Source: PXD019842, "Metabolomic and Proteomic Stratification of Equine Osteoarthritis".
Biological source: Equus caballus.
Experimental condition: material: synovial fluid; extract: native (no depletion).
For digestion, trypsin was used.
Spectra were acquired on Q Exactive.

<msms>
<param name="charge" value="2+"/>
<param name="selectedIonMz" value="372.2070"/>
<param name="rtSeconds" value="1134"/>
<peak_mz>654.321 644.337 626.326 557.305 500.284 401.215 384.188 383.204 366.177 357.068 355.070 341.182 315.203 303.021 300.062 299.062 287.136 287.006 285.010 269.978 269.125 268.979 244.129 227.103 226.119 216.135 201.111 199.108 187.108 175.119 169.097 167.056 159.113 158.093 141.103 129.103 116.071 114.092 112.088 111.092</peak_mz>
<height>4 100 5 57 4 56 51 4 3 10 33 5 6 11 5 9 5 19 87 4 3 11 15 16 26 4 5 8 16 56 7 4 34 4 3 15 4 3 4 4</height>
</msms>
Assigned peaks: y6 at 644.337; y5 at 557.305; y1 at 175.119; y3 at 401.215; y3-NH3 at 384.188; a2 at 159.113; b3-H2O at 226.119; PE internal at 227.103; b2 at 187.108; b3 at 244.129; PE-CO internal at 199.108; b2-H2O at 169.097; y6-H2O at 626.326; y2-NH3 at 287.136; SGVP internal at 341.182; y4 at 500.284; imm(R-NH3) at 112.088; a3 at 216.135; y1-NH3 at 158.093; y3-H2O at 383.204
ID: VSGVPER (confidence 50%); or VGSVPER (confidence 25%); or other (confidence 25%)
The order of two neighbouring residues is in doubt.